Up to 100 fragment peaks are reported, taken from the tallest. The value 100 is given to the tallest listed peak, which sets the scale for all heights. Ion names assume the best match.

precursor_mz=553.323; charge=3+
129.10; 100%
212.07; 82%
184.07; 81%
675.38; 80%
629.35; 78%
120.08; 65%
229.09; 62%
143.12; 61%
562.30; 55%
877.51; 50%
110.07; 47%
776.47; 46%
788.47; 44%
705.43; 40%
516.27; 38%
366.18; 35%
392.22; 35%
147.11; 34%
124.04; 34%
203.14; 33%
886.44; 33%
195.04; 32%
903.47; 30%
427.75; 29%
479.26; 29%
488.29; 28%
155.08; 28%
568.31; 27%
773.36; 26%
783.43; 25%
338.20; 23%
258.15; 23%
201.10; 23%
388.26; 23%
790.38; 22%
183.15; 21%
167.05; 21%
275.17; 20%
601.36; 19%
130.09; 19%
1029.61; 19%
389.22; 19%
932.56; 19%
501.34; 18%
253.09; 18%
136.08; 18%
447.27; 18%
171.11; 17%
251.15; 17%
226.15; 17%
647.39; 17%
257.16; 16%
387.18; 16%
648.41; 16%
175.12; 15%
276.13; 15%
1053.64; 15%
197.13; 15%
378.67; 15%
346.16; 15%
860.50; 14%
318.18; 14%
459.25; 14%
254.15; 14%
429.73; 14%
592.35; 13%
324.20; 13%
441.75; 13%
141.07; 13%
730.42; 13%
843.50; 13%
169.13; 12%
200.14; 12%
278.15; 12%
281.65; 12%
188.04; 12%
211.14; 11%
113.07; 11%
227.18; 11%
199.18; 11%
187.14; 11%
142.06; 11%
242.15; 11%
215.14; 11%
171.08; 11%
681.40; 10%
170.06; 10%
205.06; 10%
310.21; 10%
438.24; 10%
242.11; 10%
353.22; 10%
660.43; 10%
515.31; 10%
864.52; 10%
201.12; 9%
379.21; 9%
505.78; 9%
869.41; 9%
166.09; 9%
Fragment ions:
147.11 → y1 +K
275.17 → y2 +Q
388.26 → y3 +L
501.34 → y4 +L
648.41 → y5 +F
705.43 → y6 +G
353.22 → y6^2+
776.47 → y7 +A
932.56 → y9 +GV
1029.61 → y10 +P
515.31 → y10^2+
171.11 → b2 +GI
242.15 → b3 +A
379.21 → b4 +H
516.27 → b5 +H
629.35 → b6 +L
783.43 → b8 +PG
392.22 → b8^2+
441.75 → b9^2+ +V
505.78 → b11^2+ +AG
129.10 → y1-H2O
130.09 → y1-NH3
257.16 → y2-H2O
258.15 → y2-NH3
143.12 → a2
601.36 → a6
254.15 → PGV internal
276.13 → AGF internal
318.18 → GFL internal
346.16 → AHH internal
389.22 → AGFL internal
459.25 → IAHH internal
110.07 → H immonium
120.08 → F immonium
Assignment: GIAHHLPGVAGFLLQK
Confidence: 99%
Modified residues: none; Calculated monoisotopic mass: 1656.9464 Da; Cleavages seen: 14 of 15; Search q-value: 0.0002

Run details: Enzyme: trypsin. Acquisition: HCD on Orbitrap Exploris 480.